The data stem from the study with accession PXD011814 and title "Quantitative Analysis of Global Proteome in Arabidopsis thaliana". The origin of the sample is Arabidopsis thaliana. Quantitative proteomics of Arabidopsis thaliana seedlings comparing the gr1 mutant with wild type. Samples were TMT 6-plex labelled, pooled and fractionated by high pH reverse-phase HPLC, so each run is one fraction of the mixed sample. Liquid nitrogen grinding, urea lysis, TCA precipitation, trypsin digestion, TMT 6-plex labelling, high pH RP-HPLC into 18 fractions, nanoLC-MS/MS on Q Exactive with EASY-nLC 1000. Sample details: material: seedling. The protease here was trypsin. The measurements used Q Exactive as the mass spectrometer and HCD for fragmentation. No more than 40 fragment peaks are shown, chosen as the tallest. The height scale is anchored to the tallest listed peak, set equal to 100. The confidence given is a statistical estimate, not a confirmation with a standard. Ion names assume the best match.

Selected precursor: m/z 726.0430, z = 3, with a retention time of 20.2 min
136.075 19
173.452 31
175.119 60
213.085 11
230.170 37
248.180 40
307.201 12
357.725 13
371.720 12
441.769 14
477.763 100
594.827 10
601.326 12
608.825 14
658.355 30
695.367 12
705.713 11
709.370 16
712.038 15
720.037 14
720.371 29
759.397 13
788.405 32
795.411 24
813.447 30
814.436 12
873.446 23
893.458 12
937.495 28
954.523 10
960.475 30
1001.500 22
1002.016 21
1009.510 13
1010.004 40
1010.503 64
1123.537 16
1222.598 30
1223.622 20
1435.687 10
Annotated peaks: 136.075 immonium Y, 175.119 y1, 213.085 internal PD, 230.170 cleaved tag, 307.201 b3 2+, 371.720 b4 2+, 477.763 b6 2+, 601.326 y5, 608.825 b8 2+, 658.355 y6, 709.370 b10 2+, 720.037 precursor-H2O 3+, 720.371 precursor-NH3 3+, 759.397 y7, 788.405 b12 2+, 873.446 y8, 893.458 b14 2+, 937.495 b6-NH3, 954.523 b6, 960.475 y9, 1001.500 b16 2+, 1123.537 y10, 1222.598 y11
Candidates:
#1 [TMT6plex]-LNREPDVYSNTGPITDR | very strong, 99%
Modified residues: a TMT 6/10/11-plex tag on the N-terminus | Monoisotopic mass: 2175.1123 Da | Precursor mass error: -2.4 ppm | Backbone bonds with an ion: 11 of 16 | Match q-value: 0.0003 | Observed mass: 2175.107 Da | Order taken from the database: L1-R3, P5-D6, P13-I14, T15-D16